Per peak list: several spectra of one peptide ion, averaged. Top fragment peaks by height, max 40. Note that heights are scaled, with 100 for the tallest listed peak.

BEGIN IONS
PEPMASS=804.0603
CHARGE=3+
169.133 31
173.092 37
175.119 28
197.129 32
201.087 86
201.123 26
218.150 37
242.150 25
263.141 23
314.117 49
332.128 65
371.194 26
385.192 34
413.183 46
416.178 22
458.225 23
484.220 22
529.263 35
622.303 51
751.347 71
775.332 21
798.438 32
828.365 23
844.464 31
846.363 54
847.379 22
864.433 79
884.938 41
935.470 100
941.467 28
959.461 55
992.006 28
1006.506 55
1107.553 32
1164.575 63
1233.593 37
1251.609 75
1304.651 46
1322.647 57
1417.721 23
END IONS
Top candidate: EAMVASDAALLASGTAALEC[Carbamidomethyl]MLSK
Assignment confidence: possible
Next best: n/a
Assigned peaks: a2 = 173.092, b2 = 201.087, b3-18 = 314.117, b3 = 332.128, DAAL internal = 371.194, b4-18 = 413.183, b5-18 = 484.220, b8 = 775.332, b9-18 = 828.365, b9 = 846.363, b9 isotope = 847.379, b10 = 959.461

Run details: Biological source: Escherichia coli. Dissociation method: HCD.